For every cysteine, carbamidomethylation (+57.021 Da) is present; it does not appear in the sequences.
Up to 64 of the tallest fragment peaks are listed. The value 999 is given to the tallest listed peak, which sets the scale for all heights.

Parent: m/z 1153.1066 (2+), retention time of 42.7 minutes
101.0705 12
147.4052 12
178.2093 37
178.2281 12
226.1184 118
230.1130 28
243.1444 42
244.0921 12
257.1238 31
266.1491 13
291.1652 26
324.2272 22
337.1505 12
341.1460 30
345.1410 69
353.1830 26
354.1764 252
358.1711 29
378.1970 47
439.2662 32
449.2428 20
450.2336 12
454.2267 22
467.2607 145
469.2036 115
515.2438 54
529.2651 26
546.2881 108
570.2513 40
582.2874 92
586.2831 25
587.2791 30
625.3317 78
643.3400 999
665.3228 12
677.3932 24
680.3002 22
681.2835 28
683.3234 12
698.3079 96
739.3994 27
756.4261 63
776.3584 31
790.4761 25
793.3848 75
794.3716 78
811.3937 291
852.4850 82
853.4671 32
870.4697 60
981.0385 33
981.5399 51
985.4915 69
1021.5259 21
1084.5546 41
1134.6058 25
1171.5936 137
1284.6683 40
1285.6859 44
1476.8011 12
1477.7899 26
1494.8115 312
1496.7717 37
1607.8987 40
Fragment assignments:
291.17,y3 +SGK
378.20,y4 +S
546.29,y6 +PA
643.34,y7 +P
756.43,y8 +L
870.47,y9 +N
985.49,y10 +D
1084.55,y11 +V
1171.59,y12 +S
1284.67,y13 +I
1494.81,y15 +PI
1607.90,y16 +L
981.04,y19^2+ +PQQ
230.11,b2 +TQ
345.14,b3 +D
570.25,b5 +PQ
698.31,b6 +Q
811.39,b7 +L
1021.53,b9 +PI
1134.61,b10 +I
529.27,y6-17
625.33,y7-18
739.40,y8-17
1476.80,y15-18
1477.79,y15-17
680.30,b6-18
681.28,b6-17
793.38,b7-18
794.37,b7-17
226.12,internal PQ
244.09,internal QD
257.12,internal QQ
266.15,internal PPA
324.23,internal LPI
341.15,internal QDP
353.18,internal PPAS
354.18,internal PQQ
467.26,internal PQQL
469.20,internal QDPQ
677.39,internal PQQLPI
101.07,immonium Q
981.54,y19^2+ M+1
1285.69,y13 M+1
Potential peptides: {"TQDPQQLPIISVDNLPPASSGK": 0.99}
Molecular formula: C100H165N27O35; Precursor mass error: +1.1 ppm; Bonds covered: 15 of 21; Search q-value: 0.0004

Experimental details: Conditions of this sample: run type: standard; material: synthetic tryptic peptide pool. MS/MS on Orbitrap Fusion ETD, fragmentation by HCD. The sample consists of synthetic peptides.